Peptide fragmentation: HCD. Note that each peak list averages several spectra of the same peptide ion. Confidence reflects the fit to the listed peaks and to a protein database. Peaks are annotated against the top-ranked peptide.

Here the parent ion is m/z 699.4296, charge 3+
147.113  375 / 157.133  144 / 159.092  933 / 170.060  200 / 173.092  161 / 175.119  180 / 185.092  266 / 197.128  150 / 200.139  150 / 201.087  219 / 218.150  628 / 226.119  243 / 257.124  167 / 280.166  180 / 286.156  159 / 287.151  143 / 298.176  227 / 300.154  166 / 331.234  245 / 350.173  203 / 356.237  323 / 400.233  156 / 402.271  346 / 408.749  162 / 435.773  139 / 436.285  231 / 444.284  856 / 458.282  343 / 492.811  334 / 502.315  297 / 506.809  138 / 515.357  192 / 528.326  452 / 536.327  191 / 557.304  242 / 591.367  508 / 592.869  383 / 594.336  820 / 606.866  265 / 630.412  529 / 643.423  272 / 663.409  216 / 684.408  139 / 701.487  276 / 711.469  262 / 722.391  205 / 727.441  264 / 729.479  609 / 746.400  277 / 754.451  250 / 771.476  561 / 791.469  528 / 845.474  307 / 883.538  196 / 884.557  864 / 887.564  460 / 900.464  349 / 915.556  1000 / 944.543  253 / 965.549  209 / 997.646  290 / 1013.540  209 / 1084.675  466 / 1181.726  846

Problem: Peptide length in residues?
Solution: Residue count: 18.

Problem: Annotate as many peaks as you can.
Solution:
y1 147.113
y2 218.150
y3 331.234
y4 402.271
y5 515.357
y7 771.476
y8 884.557
y9 997.646
y10 1084.675
y11 1181.726
y11++ 591.367
y12++ 684.408
b4 502.315
b5 630.412
b6 729.479
b7 915.556
b7++ 458.282
b8++ 506.809
b10++ 606.866
b11++ 663.409
b12++ 727.441
b13++ 791.469
b15++ 883.538
y2-H2O 200.139
y7-NH3 754.451
b2-NH3 287.151
b6-H2O 711.469
b6-H2O++ 356.237
a6 701.487
a7 887.564
int. PS 185.092
int. QQ 257.124
int. PSI-H2O 280.166
int. VW 286.156
int. PSI 298.176
imm W 159.092

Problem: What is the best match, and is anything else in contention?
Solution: FRVVKVWPSILQQIAIAK
How sure: near certain, 99%

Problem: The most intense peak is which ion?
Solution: Ion: b7. m/z: 915.556. Corresponds to the first 7 residues (FRVVKVW), charge 1+.

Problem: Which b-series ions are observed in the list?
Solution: b4, b5, b6, b7, b8, b10, b11, b12, b13 and b15.